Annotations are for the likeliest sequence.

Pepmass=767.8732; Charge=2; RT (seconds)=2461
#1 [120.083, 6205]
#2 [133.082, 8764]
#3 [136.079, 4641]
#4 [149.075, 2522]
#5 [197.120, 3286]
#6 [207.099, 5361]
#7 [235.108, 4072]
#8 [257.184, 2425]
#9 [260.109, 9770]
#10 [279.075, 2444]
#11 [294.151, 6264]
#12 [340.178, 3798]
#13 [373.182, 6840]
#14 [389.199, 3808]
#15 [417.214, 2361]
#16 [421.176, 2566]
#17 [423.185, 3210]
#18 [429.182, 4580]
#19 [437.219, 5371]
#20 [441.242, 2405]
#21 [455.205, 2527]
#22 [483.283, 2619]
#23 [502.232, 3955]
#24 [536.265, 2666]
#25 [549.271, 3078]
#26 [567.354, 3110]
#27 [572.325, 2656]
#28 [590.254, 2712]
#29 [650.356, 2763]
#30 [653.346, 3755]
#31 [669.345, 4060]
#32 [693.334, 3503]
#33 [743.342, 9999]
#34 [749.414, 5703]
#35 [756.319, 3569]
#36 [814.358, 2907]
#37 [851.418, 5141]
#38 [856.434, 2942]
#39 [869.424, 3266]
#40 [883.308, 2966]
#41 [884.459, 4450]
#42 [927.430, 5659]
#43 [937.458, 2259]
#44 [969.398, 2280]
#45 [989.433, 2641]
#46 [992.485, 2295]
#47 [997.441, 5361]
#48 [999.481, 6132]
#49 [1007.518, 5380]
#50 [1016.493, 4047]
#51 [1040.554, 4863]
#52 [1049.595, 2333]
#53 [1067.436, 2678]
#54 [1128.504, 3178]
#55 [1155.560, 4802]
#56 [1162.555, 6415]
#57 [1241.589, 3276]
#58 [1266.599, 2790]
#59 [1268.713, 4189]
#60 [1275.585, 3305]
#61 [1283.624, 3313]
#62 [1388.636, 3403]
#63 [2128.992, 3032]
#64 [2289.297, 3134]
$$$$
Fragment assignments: 294.151: y2 +FQ, 650.356: y5 +KDL, 884.459: y7 +YA, 999.481: y8 +D, 1162.555: y9 +Y, 1275.585: y10 +L, 260.109: b2 +MQ, 373.182: b3 +L, 536.265: b4 +Y, 814.358: b6 +DY, 1128.504: b9 +AKD, 1241.589: b10 +L, 1388.636: b11 +F, 693.334: y11-H2O(2+), 120.083: immonium F, 136.079: immonium Y
Sequence: MQLYDYAKDLFQ 0.99
Mods: none; Molecular formula: C71H103N15O21S; Monoisotopic mass: 1533.7174 Da; Error: +9.4 ppm; Backbone bonds with an ion: 9 of 11; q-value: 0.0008; From protein: Heparan-sulfate 6-O-sulfotransferase 1 (HS6ST1, O60243); Observed mass: 1533.732 Da

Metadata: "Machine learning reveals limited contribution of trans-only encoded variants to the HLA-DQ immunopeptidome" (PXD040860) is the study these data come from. The specimen is from Homo sapiens. The sample: run type: fraction series; strain: IHW09063; material: HLA-homozygous B lymphoblastoid cells; medium: RPMI with 15% fetal bovine serum and sodium pyruvate; extract: HLA-DQ-bound peptides (SPVL3 antibody affinity eluate); fraction: RP-HPLC fraction 25. The peptides were measured without protease digestion. Spectra were acquired on TripleTOF 5600.